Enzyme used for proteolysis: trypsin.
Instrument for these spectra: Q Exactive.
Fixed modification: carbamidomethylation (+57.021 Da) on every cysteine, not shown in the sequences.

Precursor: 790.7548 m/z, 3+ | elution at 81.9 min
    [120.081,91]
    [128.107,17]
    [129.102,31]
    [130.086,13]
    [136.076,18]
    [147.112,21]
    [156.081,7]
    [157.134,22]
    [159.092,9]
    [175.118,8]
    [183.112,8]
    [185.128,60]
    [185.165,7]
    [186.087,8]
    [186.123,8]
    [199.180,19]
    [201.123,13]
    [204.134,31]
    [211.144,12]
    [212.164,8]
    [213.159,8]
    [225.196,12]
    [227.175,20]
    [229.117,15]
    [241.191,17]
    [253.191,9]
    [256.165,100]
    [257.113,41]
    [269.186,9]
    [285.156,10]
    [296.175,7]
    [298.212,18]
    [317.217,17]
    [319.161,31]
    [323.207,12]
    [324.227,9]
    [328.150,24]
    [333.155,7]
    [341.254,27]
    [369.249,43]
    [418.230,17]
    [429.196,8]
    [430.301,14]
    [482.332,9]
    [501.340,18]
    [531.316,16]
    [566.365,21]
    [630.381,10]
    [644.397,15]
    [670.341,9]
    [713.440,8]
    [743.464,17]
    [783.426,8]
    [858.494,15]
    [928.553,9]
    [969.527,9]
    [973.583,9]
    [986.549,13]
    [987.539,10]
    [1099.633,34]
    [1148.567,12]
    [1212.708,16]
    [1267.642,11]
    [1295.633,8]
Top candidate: (+42.01)-VDAYFRPGLSFFGQVLLVDGK
Posterior probability: 85%
Alternatives: anything else - 15%
Formula: C113H168N26O30
Theoretical neutral mass: 2369.2420 Da
Precursor error: +0.3 ppm
Matched intensity: 38%
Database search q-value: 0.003
Measured neutral mass: 2369.243 Da
Assigned peaks: 120.081: immonium F | 257.113: b2 | 129.102: y1-H2O | 204.134: y2 | 319.161: y3 | 328.150: b3 | 147.112: y1 | 136.076: immonium Y | 418.230: y4 | 743.464: y7 | 531.316: y5 | 229.117: a2 | 644.397: y6 | 130.086: y1-NH3 | 1148.567: b10 | 1267.642: a11 | 285.156: internal-GQV | 928.553: y9 | 186.123: y2-H2O | 1295.633: b11 | 333.155: internal-FGQ